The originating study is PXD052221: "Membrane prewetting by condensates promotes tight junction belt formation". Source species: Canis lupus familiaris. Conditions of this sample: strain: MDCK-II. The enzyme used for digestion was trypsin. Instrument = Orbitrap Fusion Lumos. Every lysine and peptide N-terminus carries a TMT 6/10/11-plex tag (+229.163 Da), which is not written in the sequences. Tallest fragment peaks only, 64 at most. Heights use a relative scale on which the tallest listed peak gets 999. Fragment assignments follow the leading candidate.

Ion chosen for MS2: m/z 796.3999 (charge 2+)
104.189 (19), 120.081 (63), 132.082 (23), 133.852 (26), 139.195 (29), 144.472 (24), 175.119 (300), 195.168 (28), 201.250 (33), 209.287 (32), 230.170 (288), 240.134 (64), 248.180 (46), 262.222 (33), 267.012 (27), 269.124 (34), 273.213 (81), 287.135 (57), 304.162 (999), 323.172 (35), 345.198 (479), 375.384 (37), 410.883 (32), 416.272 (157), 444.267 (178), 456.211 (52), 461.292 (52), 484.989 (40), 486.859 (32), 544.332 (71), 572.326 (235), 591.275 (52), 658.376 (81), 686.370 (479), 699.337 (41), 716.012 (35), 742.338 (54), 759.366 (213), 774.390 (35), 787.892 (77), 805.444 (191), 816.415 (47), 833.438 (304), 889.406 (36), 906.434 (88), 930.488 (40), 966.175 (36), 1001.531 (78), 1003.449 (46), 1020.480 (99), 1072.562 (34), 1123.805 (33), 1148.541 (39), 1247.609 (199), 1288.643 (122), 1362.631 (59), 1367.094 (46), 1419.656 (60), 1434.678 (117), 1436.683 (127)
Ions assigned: y1 at 175.12, y2 at 304.16, y5 at 591.28, y7 at 759.37, y8 at 906.43, y9 at 1020.48, y10 at 1148.54, y11 at 1247.61, b1 at 345.20, b2 at 444.27, b3 at 572.33, b4 at 686.37, b5 at 833.44, b6 at 930.49, b7 at 1001.53, b8 at 1072.56, b10 at 1288.64, y2-NH3 at 287.14, y7-NH3 at 742.34, y8-NH3 at 889.41, y9-NH3 at 1003.45, b5-NH3 at 816.42, a2 at 416.27, a3 at 544.33, a4 at 658.38, a5 at 805.44, prec-NH3++ at 787.89, int(PAA) at 240.13, int(PAATD) at 456.21, Imm-F at 120.08, whole tag at 230.17
Sequences that fit:
1. DVQNFPAATDER [0.99]
Modified residues: only the fixed ones | Chemical formula: C65[13C]4H107N18[15N]O24 | Monoisotopic mass: 1590.7841 Da | Explained intensity: 81% | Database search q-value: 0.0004 | Measured neutral mass: 1590.785 Da | Residues the ladder does not order: T9-D10